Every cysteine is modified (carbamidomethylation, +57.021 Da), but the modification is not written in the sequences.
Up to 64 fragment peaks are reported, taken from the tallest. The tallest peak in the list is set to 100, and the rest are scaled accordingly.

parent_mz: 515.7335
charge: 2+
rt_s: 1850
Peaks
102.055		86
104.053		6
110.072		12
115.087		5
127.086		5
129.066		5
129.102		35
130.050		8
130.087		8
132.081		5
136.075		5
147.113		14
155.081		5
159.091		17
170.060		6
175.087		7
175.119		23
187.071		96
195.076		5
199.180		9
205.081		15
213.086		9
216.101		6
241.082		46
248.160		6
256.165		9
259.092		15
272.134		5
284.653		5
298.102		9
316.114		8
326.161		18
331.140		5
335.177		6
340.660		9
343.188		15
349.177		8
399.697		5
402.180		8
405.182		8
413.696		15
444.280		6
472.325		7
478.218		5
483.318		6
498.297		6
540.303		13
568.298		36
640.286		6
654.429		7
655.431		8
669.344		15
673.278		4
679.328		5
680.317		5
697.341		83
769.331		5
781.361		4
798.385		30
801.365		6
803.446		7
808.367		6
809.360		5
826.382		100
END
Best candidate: WRGPAEEEG (high, 99%)
Monoisotopic mass: 1029.4516 Da
Error: +0.8 ppm
Explained intensity: 70%
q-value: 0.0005
Source protein: NADH dehydrogenase [ubiquinone] iron-sulfur protein 4, mitochondrial (AXG93_1865s1230, A0A176WIV5)
Residues: 154-162
Taxon: Marchantia polymorpha
Observed mass: 1029.452 Da
Order not fixed by the main ion series: W1-R2, G3-A5
Peak assignments: 205.081 y2, 343.188 b2, 568.298 b5, 284.653 b5^2, 697.341 b6, 349.177 b6^2, 826.382 b7, 413.696 b7^2, 478.218 b8^2, 187.071 y2-H2O, 316.114 y3-H2O, 326.161 b2-NH3, 679.328 b6-H2O, 680.317 b6-NH3, 340.660 b6-NH3^2, 808.367 b7-H2O, 809.360 b7-NH3, 405.182 b7-NH3^2, 540.303 a5, 669.344 a6, 798.385 a7, 127.086 GP-CO internal, 155.081 GP internal, 241.082 EE-H2O internal, 259.092 EE internal, 102.055 Imm-E, 159.091 Imm-W

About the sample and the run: The sample originates from Marchantia polymorpha. Sample details: run type: fraction series; material: thallus with rhizoids; pooled conditions: Tak-1, Tak-2, Mpfer-1, Mpmri-1; extract: strong cation exchange fractionation; fraction: SCX fraction 8. The protein sample was treated with trypsin for digestion. Spectra were acquired by HCD fragmentation; the instrument was Q Exactive Plus.